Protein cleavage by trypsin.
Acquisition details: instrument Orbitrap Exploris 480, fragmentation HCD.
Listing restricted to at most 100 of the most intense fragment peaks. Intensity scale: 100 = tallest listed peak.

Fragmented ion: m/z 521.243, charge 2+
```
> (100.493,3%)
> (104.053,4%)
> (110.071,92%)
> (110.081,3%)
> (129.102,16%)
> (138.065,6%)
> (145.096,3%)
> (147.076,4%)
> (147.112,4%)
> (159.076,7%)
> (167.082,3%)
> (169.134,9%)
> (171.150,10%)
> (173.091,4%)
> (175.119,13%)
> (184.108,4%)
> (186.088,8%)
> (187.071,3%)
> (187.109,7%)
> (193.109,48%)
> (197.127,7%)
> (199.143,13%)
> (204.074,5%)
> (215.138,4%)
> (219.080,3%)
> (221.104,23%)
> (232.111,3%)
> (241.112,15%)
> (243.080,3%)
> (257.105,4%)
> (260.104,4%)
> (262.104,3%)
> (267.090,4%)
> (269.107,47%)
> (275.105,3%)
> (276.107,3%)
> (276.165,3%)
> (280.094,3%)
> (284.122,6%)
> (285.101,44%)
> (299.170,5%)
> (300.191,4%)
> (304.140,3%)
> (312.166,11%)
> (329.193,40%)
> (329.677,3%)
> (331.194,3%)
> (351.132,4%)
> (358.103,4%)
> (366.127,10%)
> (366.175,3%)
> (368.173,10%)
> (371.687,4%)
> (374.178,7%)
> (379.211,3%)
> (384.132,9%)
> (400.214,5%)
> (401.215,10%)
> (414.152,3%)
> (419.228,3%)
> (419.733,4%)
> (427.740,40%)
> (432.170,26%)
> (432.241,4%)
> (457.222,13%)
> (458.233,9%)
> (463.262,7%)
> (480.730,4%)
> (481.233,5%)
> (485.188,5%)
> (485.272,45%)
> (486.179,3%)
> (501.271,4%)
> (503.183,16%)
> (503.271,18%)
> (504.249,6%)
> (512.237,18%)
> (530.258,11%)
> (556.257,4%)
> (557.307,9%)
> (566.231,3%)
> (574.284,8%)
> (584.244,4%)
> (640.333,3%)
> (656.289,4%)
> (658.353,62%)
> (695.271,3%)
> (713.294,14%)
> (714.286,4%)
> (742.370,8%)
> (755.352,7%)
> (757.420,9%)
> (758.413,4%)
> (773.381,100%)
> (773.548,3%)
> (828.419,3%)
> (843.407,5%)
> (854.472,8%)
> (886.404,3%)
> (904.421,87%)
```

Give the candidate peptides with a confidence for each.
HMDTVEPGR
Posterior probability: 99%

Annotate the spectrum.
y_1 at 175.119; y_3 at 329.193; y_4 at 458.233; y_5 at 557.307; y_6 at 658.353; y_6²⁺ at 329.677; y_7 at 773.381; y_8 at 904.421; b_2 at 269.107; b_3 at 384.132; b_5 at 584.244; b_6 at 713.294; y_3-NH3 at 312.166; y_8-H2O at 886.404; b_3-H2O at 366.127; a_2 at 241.112; a_5 at 556.257; prec-H2O²⁺ at 512.237; int(EPG) at 284.122; M immonium at 104.053; H immonium at 110.071

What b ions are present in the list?
b2, b3, b5 and b6.